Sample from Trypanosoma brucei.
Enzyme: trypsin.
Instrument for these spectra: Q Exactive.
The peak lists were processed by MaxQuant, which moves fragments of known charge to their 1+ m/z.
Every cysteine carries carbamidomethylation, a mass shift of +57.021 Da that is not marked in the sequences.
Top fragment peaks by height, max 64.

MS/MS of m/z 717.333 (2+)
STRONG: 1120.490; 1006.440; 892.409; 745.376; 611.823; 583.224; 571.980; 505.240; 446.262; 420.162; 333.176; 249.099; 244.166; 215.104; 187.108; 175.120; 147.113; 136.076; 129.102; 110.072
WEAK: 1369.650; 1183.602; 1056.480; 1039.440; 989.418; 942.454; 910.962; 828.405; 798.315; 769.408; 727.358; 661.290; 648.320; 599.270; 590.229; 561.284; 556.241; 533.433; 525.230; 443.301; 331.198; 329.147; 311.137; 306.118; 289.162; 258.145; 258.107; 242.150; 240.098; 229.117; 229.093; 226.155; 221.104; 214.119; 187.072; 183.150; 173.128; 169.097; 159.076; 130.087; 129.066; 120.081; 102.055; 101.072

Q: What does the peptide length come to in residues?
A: Peptide length = 13 residues.

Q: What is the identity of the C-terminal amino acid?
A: The residue is lysine (K).

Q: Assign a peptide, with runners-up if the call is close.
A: VDVNNM[Oxidation]PSDLGEK [0.99]

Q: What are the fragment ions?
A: immonium E at 102.055; y1-H2O at 129.102; y1-NH3 at 130.087; y1 at 147.113; internal GE-CO at 159.076; internal GE at 187.072; a2 at 187.108; internal VN at 214.119; b2 at 215.104; internal NN at 229.093; internal DL at 229.117; y2-H2O at 258.145; internal DVN at 329.147; y3 at 333.176; y4 at 446.262; b5-NH3 at 525.230; y5 at 561.284; internal PSDLGE at 599.270; y6 at 648.320; y7-H2O at 727.358; y7 at 745.376; y8-CH4SO at 828.405; y8 at 892.409; y9-CH4SO at 942.454; y9-NH3 at 989.418; y9 at 1006.440; y10 at 1120.490

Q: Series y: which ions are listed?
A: y1, y3, y4, y5, y6, y7, y8, y9 and y10.

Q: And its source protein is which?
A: Plasma membrane ATPase (Tb10.389.1170, Q388Z2), residues 547 to 559.

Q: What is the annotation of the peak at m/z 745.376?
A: m/z 745.376: y7, the last 7 residues (PSDLGEK), charge 1+.

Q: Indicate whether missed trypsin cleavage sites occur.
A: None.